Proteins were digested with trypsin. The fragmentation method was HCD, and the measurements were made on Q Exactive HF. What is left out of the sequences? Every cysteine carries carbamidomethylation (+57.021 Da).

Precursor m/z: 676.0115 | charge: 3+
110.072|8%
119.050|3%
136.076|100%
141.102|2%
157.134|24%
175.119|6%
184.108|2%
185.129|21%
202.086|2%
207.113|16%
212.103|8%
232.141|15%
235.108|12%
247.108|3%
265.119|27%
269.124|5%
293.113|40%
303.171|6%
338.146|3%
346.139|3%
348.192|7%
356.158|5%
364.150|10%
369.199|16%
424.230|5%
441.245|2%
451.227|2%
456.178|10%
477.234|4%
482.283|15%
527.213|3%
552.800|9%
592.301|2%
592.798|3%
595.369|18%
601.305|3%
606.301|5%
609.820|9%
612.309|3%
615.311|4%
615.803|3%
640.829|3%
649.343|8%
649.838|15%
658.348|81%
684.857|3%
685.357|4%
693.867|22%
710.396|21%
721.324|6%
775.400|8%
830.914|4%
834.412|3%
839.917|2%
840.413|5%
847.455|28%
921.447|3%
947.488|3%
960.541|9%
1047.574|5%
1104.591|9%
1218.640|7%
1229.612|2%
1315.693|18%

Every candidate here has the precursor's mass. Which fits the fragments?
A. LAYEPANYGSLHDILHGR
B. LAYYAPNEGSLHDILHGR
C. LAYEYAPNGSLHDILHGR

Chosen: C (LAYEYAPNGSLHDILHGR). The matched b and y ions number 18 for A, 16 for B and 23 for C.

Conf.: near certain, 99%
Peaks accounted for: imm H = 110.072; imm Y = 136.076; a(2) = 157.134; y(1) = 175.119; PN-28 internal = 184.108; b(2) = 185.129; AY-28 internal = 207.113; PN internal = 212.103; y(2) = 232.141; AY internal = 235.108; YE-28 internal = 265.119; PNG internal = 269.124; YE internal = 293.113; AYE-18 internal = 346.139; b(3) = 348.192; PNGS internal = 356.158; AYE internal = 364.150; y(3) = 369.199; y(7)(2+) = 424.230; YEY internal = 456.178; b(4) = 477.234; y(4) = 482.283; AYEY internal = 527.213; y(10)(2+) = 552.800; y(5) = 595.369; y(11)-17(2+) = 601.305; PNGSLH internal = 606.301; y(11)(2+) = 609.820; y(12)-18(2+) = 649.343; y(12)-17(2+) = 649.838; y(12)(2+) = 658.348; y(13)-18(2+) = 684.857; y(13)-17(2+) = 685.357; y(13)(2+) = 693.867; y(6) = 710.396; y(14)(2+) = 775.400; y(15)-18(2+) = 830.914; y(15)(2+) = 839.917; y(15)(2+) isotope = 840.413; y(7) = 847.455; y(16)(2+) = 921.447; y(8) = 960.541; y(9) = 1047.574; y(10) = 1104.591; y(11) = 1218.640; y(12) = 1315.693